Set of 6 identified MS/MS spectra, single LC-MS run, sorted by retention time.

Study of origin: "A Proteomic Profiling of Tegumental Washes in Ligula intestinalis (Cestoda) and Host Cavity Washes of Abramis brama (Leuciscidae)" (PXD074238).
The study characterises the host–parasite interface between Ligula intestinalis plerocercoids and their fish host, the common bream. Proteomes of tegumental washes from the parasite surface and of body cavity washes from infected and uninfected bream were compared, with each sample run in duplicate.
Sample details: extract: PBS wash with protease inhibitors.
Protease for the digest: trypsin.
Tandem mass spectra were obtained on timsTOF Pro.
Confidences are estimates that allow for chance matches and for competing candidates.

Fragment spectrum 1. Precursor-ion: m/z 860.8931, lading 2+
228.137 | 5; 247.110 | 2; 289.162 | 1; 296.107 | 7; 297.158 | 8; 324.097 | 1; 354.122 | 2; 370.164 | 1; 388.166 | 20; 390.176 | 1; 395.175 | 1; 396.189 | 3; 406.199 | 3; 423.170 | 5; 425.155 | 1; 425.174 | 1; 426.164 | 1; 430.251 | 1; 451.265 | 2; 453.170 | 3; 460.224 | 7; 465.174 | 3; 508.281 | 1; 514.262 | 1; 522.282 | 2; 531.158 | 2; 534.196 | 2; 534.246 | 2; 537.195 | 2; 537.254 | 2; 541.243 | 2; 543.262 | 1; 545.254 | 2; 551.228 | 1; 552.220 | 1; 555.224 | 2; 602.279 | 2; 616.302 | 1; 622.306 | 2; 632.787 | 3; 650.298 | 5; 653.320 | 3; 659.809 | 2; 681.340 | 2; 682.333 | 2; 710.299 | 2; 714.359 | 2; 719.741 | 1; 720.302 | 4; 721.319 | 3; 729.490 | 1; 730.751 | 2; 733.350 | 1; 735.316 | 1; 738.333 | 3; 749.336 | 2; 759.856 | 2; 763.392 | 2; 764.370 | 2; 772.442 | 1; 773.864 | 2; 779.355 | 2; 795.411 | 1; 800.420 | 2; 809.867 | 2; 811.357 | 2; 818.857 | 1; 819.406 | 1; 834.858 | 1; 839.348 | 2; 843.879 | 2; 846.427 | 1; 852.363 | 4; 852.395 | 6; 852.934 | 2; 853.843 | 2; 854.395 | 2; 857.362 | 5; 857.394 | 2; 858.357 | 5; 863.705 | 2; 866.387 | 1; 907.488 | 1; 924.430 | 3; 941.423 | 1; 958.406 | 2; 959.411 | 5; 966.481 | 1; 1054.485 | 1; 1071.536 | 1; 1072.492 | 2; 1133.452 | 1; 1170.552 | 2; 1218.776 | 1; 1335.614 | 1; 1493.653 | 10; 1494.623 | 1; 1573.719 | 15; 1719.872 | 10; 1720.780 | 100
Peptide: NIC[Carbamidomethyl]YVITHGEEKEE
Reliability: 0.99
Next best: none found
Intensity explained: 56%; Bond coverage: 9 of 13; Order not fixed by the main ion series: N1-I2, G9-E10, E11-E13
Fragment matches: 228.137 b2; 388.166 b3; 423.170 int C[Carbamidomethyl]YV; 425.174 int THGE; 451.265 int VITH; 453.170 int HGEE; 534.196 b4-NH3; 534.246 y4; 551.228 b4; 622.306 a5; 650.298 b5; 720.302 y6; 738.333 y12-H2O++; 763.392 b6; 839.348 y7-H2O; 846.427 b7-H2O; 852.395 parent-NH3++; 857.362 y7; 958.406 y8; 1054.485 y9-NH3; 1170.552 y10; 1493.653 y12; 1573.719 b13; 1720.780 parent

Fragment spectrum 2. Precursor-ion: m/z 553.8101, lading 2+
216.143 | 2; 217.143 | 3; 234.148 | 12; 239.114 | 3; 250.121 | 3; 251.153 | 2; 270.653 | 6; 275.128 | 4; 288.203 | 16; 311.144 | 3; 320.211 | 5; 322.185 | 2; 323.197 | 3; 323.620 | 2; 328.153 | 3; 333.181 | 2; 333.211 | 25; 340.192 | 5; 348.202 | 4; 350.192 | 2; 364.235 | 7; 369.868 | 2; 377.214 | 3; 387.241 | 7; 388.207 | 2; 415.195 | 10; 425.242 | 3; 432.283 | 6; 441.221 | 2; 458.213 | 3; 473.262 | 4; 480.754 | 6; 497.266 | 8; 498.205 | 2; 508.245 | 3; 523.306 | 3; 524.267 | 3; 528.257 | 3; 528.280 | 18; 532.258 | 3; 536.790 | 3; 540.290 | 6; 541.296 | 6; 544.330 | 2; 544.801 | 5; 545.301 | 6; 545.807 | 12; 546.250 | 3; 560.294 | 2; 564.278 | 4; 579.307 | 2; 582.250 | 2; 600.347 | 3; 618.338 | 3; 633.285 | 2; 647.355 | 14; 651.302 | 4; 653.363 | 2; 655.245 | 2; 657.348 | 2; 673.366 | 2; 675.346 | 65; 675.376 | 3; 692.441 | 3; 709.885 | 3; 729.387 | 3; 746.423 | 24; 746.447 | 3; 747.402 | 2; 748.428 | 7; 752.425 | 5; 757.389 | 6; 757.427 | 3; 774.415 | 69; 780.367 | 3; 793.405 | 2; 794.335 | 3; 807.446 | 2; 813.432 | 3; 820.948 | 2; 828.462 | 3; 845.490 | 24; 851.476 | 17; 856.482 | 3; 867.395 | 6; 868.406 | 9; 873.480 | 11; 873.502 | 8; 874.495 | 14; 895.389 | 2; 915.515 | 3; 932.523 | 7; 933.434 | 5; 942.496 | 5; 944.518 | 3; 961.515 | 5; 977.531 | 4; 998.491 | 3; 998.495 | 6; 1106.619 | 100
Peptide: REELFVVSK
Reliability: 0.99
Next best: none found
Intensity explained: 56%; Bond coverage: 6 of 8; Order not fixed by the main ion series: R1-E3
Fragment matches: 234.148 y2; 333.211 y3; 415.195 b3; 432.283 y4; 480.754 b8++; 528.280 b4; 544.801 parent-H2O++; 545.301 parent-NH3++; 647.355 a5; 657.348 b5-H2O; 675.346 b5; 692.441 y6; 746.423 a6; 757.389 b6-NH3; 774.415 b6; 845.490 a7; 873.480 b7; 932.523 y8-H2O; 942.496 b8-H2O; 1106.619 parent

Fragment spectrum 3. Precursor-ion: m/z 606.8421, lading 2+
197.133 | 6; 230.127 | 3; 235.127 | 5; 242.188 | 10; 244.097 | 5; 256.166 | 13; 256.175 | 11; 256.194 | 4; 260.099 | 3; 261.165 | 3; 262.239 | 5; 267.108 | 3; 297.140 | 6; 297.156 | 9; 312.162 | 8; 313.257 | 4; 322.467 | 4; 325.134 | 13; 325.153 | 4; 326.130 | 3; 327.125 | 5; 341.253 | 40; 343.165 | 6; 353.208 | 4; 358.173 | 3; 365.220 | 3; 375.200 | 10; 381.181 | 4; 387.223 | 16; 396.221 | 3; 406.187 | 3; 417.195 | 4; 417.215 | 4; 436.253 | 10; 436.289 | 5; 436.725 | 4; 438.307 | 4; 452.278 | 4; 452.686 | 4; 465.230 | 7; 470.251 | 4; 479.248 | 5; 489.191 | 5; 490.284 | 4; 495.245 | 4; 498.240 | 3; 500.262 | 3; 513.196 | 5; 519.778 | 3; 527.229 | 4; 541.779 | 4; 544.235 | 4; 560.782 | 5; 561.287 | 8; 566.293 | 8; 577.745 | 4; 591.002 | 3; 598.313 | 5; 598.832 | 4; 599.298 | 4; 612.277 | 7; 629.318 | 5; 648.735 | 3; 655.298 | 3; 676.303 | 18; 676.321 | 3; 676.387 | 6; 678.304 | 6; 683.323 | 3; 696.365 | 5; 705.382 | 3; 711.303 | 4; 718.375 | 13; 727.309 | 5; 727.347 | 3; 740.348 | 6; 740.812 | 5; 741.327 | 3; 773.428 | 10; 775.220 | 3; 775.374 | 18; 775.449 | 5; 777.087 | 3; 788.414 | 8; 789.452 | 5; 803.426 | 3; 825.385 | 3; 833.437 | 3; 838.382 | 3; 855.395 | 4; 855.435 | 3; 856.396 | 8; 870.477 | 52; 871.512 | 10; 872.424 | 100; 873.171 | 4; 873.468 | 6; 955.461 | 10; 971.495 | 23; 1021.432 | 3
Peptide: IKVPVDWNNK
Reliability: 0.99
Next best: none found
Intensity explained: 35%; Bond coverage: 6 of 9; Order not fixed by the main ion series: I1-K2, N8-K10
Fragment matches: 242.188 b2; 313.257 a3; 341.253 b3; 358.173 y3-NH3; 375.200 y3; 436.725 y7++; 438.307 b4; 541.779 y9-NH3++; 561.287 y4; 612.277 int PVDWN; 676.303 y5; 775.374 y6; 855.395 y7-NH3; 872.424 y7; 971.495 y8

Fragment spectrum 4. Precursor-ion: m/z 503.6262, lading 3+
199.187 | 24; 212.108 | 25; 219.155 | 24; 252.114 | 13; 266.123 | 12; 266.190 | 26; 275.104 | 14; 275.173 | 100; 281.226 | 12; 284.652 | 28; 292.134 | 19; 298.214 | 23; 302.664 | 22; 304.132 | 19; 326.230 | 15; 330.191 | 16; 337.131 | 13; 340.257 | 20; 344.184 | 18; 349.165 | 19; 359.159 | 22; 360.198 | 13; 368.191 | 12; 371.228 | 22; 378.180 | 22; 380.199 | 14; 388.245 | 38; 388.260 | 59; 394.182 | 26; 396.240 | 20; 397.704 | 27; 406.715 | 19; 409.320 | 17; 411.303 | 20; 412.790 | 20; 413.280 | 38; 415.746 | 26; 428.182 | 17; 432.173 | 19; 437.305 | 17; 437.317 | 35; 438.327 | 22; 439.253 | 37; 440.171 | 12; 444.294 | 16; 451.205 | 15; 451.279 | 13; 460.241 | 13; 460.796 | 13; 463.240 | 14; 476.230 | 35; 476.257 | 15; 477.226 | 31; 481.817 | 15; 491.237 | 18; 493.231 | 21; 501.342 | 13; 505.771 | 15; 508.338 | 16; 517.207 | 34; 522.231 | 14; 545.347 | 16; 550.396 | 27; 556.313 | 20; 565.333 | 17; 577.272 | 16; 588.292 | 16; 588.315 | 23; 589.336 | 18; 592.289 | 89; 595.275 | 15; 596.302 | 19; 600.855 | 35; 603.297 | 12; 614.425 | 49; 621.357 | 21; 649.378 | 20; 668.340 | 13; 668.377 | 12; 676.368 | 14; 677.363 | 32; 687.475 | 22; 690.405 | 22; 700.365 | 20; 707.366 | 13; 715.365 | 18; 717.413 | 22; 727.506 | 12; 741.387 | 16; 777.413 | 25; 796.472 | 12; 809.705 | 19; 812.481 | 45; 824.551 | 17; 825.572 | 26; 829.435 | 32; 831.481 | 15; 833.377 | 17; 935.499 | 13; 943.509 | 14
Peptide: YQQAGHPLLILAGK
Reliability: 0.99
Next best: none found
Intensity explained: 18%; Bond coverage: 9 of 13; Order not fixed by the main ion series: Y1-Q2, G5-H6, A12-K14
Fragment matches: 275.104 b2-NH3; 275.173 y3; 292.134 b2; 371.228 y4-NH3; 388.260 y4; 412.790 y8++; 491.237 b4; 501.342 y5; 545.347 y11++; 600.855 y12-NH3++; 614.425 y6; 727.506 y7; 824.551 y8

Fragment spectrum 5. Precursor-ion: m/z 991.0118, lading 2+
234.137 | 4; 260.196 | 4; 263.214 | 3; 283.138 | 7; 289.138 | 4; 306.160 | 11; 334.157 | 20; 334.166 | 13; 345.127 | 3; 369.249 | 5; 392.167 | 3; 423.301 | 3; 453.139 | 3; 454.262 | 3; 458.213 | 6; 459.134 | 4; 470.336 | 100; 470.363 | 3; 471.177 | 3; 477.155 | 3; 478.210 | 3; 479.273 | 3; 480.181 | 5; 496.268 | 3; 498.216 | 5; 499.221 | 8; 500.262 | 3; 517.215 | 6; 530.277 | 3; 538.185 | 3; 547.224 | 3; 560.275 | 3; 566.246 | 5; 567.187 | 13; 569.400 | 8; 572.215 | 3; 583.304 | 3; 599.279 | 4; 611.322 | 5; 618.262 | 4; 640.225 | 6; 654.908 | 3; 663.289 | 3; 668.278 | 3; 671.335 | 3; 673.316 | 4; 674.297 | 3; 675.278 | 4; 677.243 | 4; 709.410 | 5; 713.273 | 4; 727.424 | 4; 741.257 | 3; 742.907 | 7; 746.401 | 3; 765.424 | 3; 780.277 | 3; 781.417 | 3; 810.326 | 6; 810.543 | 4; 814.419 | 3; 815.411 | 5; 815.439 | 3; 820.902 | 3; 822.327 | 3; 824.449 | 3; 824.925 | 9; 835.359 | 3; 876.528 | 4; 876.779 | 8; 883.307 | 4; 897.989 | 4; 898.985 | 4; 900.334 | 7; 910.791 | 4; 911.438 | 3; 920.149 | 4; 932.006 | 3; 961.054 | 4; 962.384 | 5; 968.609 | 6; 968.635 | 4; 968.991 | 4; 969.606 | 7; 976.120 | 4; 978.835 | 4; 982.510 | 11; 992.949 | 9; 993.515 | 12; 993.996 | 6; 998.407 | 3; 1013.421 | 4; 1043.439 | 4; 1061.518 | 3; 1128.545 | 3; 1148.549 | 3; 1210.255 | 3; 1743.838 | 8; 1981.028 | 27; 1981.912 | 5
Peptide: WFYC[Carbamidomethyl]ENLGTQLVPIIK
Reliability: 0.99
Next best: none found
Intensity explained: 41%; Bond coverage: 9 of 15; Order not fixed by the main ion series: C4-N6, G8-T9, Q10-L11, P13-I14, I15-K16
Fragment matches: 260.196 y2; 306.160 a2; 334.157 b2; 470.336 y4; 567.187 int YC[Carbamidomethyl]EN; 569.400 y5; 742.907 y13++; 810.543 y7; 815.439 y14-H2O++; 824.449 y14++; 883.307 b6-NH3; 897.989 y15++; 900.334 b6; 968.609 y9; 969.606 y9 M+1; 982.510 parent-NH3++; 1013.421 b7; 1981.028 parent

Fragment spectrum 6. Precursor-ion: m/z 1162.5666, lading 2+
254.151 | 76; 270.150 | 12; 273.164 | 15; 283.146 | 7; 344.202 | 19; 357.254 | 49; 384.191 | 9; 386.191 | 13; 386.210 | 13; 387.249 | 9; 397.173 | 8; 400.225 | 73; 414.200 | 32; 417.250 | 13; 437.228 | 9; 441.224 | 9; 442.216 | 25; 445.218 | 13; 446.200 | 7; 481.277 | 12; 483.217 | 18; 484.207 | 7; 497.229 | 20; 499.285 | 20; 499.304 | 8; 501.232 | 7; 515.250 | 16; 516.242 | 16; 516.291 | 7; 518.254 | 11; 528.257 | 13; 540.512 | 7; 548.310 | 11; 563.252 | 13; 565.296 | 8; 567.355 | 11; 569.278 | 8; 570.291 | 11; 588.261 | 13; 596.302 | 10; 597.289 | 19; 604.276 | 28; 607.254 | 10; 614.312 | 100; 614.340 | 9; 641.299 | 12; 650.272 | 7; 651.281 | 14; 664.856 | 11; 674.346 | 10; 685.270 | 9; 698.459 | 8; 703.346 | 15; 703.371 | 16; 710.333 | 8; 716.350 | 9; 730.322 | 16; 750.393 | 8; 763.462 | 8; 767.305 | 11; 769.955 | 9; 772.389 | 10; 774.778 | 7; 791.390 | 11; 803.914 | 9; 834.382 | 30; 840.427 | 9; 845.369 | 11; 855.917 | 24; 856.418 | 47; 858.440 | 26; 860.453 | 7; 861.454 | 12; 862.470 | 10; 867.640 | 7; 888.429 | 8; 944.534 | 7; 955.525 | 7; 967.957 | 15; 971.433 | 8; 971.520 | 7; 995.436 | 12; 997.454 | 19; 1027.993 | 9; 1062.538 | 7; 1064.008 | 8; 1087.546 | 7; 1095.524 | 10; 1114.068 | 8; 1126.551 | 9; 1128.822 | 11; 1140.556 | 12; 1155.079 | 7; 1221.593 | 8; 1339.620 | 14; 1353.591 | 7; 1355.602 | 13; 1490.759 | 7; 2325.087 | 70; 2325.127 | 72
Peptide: VTAINDPFIDLQYMVYM[Oxidation]FK
Reliability: 0.99
Next best: none found
Intensity explained: 31%; Bond coverage: 9 of 18; Order not fixed by the main ion series: V1-N5, P7-F8, D10-Q12, M17-K19
Fragment matches: 254.151 b3-H2O; 414.200 int AIND; 441.224 y3; 481.277 b5-H2O; 499.285 b5; 596.302 b6-H2O; 597.289 b6-NH3; 604.276 y4; 614.312 b6; 703.346 y5; 834.382 y6; 840.427 b8-H2O; 855.917 y13++; 856.418 y13++ M+1; 858.440 b8; 971.520 b9; 997.454 y7; 1490.759 b13